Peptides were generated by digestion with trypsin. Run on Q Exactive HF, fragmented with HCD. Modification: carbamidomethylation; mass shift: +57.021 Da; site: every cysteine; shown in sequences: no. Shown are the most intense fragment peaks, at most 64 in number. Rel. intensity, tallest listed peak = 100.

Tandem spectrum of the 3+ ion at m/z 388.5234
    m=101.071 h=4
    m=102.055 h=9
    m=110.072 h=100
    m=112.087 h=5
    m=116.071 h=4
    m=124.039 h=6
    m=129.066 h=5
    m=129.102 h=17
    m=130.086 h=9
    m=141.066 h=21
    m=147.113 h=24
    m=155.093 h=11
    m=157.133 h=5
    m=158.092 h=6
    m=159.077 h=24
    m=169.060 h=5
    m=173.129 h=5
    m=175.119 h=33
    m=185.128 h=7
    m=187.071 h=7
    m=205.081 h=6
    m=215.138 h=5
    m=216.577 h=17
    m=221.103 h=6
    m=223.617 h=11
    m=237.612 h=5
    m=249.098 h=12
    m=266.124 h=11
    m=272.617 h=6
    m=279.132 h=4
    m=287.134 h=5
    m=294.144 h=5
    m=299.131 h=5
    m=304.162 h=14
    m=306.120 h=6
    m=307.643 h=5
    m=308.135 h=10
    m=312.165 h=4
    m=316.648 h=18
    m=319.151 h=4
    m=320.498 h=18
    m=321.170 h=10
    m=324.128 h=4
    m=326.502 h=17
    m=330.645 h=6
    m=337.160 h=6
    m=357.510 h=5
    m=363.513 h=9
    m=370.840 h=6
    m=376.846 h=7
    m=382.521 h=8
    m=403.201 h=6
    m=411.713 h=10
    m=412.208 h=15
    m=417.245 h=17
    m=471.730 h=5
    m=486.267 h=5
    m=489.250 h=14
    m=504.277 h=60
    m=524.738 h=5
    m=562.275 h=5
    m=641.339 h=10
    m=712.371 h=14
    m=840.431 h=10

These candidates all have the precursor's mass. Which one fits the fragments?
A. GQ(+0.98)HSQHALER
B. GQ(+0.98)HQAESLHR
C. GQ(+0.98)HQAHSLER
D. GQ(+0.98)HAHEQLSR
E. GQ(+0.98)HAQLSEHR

Option C, GQ(+0.98)HQAHSLER. b and y ions with a match: 7 for A, 8 for B, 12 for C, 5 for D and 7 for E.

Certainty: 98%
Matched peaks: 175.119 -> y1 | 304.162 -> y2 | 417.245 -> y3 | 504.277 -> y4 | 641.339 -> y5 | 321.170 -> y5(2+) | 712.371 -> y6 | 840.431 -> y7 | 489.250 -> y8(2+) | 326.502 -> y8(3+) | 187.071 -> b2 | 324.128 -> b3 | 330.645 -> b6(2+) | 158.092 -> y1-17 | 287.134 -> y2-17 | 486.267 -> y4-18 | 312.165 -> y5-18(2+) | 411.713 -> y7-18(2+) | 412.208 -> y7-17(2+) | 169.060 -> b2-18 | 306.120 -> b3-18 | 159.077 -> a2 | 382.521 -> precursor-18(3+) | 266.124 -> int HQ | 337.160 -> int HQA | 101.071 -> Imm-Q | 102.055 -> Imm-E | 110.072 -> Imm-H | 112.087 -> Imm-R-17